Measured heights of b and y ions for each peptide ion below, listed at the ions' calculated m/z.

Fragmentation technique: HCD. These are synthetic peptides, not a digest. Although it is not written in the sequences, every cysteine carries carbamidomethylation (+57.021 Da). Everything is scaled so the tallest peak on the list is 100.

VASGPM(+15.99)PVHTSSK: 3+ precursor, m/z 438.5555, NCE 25
147.11 4 y1
171.11 47 b2
234.14 5 y2
258.14 4 b3
280.15 1 y5^2+
315.17 2 b4
321.18 7 y3
378.21 4 y7^2+
422.22 9 y4
451.72 4 y8^2+
500.25 79 y9^2+
528.76 40 y10^2+
559.28 13 y5
572.28 100 y11^2+
607.80 37 y12^2+
658.35 2 y6
755.40 72 y7
902.44 6 y8
999.49 2 y9

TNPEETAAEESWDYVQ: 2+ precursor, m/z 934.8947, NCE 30
147.08 100 y1
216.10 14 b2
246.14 48 y2
409.21 5 y3
442.19 5 b4
571.24 11 b5
672.28 5 b6
743.32 12 b7
797.35 8 y6
814.36 15 b8
943.40 9 b9
1072.44 7 b10
1159.47 7 b11

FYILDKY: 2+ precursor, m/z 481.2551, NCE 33
182.08 18 y1
310.18 78 y2
311.14 77 b2
424.22 6 b3
425.20 80 y3
538.29 72 y4
651.37 100 y5
814.43 29 y6

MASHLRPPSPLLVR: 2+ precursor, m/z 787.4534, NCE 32
175.12 49 y1
203.08 3 b2
274.19 4 y2
387.27 2 y3
397.21 2 b7^2+
427.18 17 b4
439.78 2 y8^2+
489.25 3 b9^2+
517.83 2 y9^2+
537.78 2 b10^2+
540.26 18 b5
574.37 5 y10^2+
594.32 21 b11^2+
597.41 5 y5
642.90 6 y11^2+
650.86 23 b12^2+
684.44 2 y6
686.41 3 y12^2+
696.36 35 b6
700.40 6 b13^2+
721.93 2 y13^2+
781.49 5 y7
878.55 100 y8
977.50 5 b9
1187.64 6 b11
1300.72 7 b12
1399.79 16 b13

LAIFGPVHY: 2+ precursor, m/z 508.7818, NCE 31
182.08 3 y1
185.13 83 b2
298.21 27 b3
319.14 75 y2
360.18 6 y6^2+
416.72 7 y7^2+
418.21 3 y3
515.26 19 y4
572.28 91 y5
719.35 100 y6
832.44 37 y7
903.47 18 y8

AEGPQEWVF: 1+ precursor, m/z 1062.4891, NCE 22
355.16 3 b4
483.22 6 b5
612.26 25 b6
798.34 58 b7
805.39 8 y6
862.41 19 y7
897.41 100 b8

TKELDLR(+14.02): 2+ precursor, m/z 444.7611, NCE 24
189.13 3 y1
230.15 29 b2
302.22 49 y2
359.19 12 b3
394.24 19 y6^2+
417.25 8 y3
472.28 2 b4
530.33 22 y4
587.30 19 b5
659.37 100 y5

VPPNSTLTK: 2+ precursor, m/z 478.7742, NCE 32
147.11 3 y1
197.13 11 b2
248.16 2 y2
361.24 1 y3
380.71 10 y7^2+
429.24 100 y8^2+
495.26 2 b5
549.32 2 y5
596.30 1 b6
663.37 3 y6
760.42 51 y7
857.47 5 y8

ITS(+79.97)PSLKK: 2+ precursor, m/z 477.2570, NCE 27
147.11 28 y1
215.14 55 b2
275.21 13 y2
286.69 3 y5^2+
370.19 11 y6^2+
382.14 21 b3
388.29 6 y3
420.71 40 y7^2+
475.32 8 y4
566.22 2 b5
572.38 100 y5
679.31 2 b6
739.38 72 y6
807.40 4 b7
840.42 86 y7

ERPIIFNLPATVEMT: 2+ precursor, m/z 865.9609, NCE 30
120.07 12 y1
251.11 29 y2
286.15 11 b2
380.15 4 y3
435.75 10 b7^2+
492.29 16 b8^2+
496.29 7 b4
576.33 4 b10^2+
609.37 24 b5
626.86 11 b11^2+
676.39 6 b12^2+
740.91 9 b13^2+
748.35 21 y7
756.44 10 b6
870.48 27 b7
983.57 100 b8
1151.66 21 b10
1252.70 20 b11
1351.77 17 b12
1480.82 25 b13

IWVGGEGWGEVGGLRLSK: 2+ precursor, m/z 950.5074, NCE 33
147.11 5 y1
234.14 5 y2
300.17 75 b2
399.24 4 b3
503.33 7 y4
601.34 3 y11^2+
629.85 6 y12^2+
642.32 3 b6
673.44 6 y6
694.37 3 y13^2+
699.35 5 b7
722.88 3 y14^2+
730.46 27 y7
751.39 18 y15^2+
800.93 30 y16^2+
829.53 23 y8
893.97 18 y17^2+
958.57 8 y9
1015.59 56 y10
1201.67 20 y11
1258.69 49 y12
1387.73 16 y13
1444.75 20 y14
1501.78 100 y15
1553.79 4 b15
1600.84 60 y16
1786.92 3 y17

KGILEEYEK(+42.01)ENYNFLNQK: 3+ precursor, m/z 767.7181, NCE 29
147.11 19 y1
275.17 22 y2
299.21 18 b3
325.19 3 y5^2+
389.21 100 y3
412.29 34 b4
463.74 5 y7^2+
502.30 58 y4
541.33 30 b5
566.80 12 b9^2+
631.32 8 b10^2+
649.37 62 y5
670.38 47 b6
688.34 7 b11^2+
763.41 94 y6
769.87 35 b12^2+
833.44 48 b7
900.43 27 b14^2+
926.47 55 y7
962.48 83 b8
1040.52 61 y8
1132.59 43 b9
1169.56 33 y9
1261.63 27 b10
1339.66 5 y10
1375.67 13 b11
1538.74 2 b12

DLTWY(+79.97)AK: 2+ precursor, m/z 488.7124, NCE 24
147.11 3 y1
218.15 3 y2
229.12 36 b2
324.13 1 y4^2+
330.17 10 b3
374.66 30 y5^2+
431.20 1 y6^2+
461.18 27 y3
647.26 48 y4
748.31 100 y5